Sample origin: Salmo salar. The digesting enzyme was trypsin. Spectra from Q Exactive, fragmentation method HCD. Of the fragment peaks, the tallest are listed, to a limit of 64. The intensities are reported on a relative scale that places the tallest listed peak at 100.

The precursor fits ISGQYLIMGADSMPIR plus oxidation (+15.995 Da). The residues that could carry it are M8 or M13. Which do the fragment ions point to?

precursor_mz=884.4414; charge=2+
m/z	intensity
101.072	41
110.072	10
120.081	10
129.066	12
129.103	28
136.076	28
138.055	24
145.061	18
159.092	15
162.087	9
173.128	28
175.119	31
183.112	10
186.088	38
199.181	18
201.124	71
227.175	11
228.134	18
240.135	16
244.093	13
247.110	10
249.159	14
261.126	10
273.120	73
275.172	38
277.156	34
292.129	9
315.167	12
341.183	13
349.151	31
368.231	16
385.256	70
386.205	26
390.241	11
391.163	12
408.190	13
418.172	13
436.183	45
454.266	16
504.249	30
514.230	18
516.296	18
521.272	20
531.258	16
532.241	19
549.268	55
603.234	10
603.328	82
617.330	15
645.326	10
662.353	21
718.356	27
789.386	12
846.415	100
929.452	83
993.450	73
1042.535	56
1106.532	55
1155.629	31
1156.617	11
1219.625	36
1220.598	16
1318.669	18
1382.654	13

ISGQYLIM(+15.99)GADSMPIR, modified at M8. M8, not M13, is consistent with y5 at 603.328, y6 at 718.356 and y8 at 846.415.

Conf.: firm
Fragment annotation: 101.07 -> imm(Q), 129.07 -> internal-GA, 136.08 -> imm(Y), 145.06 -> internal-SG, 173.13 -> a2, 175.12 -> y1, 183.11 -> b2-H2O, 186.09 -> internal-GQ, 199.18 -> internal-LI-CO, 201.12 -> b2, 227.18 -> internal-LI, 240.14 -> b3-H2O, 244.09 -> internal-GAD, 249.16 -> internal-YL-CO, 261.13 -> internal-IM(+15.99), 273.12 -> internal-SGQ, 277.16 -> internal-YL, 292.13 -> internal-QY, 349.15 -> internal-GQY, 368.23 -> y3-NH3, 385.26 -> y3, 386.21 -> b4, 390.24 -> internal-YLI, 436.18 -> internal-SGQY, 516.30 -> y4, 521.27 -> a5, 531.26 -> b5-H2O, 532.24 -> b5-NH3, 549.27 -> b5, 603.33 -> y5, 645.33 -> b6-NH3, 662.35 -> b6, 718.36 -> y6, 789.39 -> y7, 846.42 -> y8, 929.45 -> y9-CH4SO, 993.45 -> y9, 1042.54 -> y10-CH4SO, 1106.53 -> y10, 1219.63 -> y11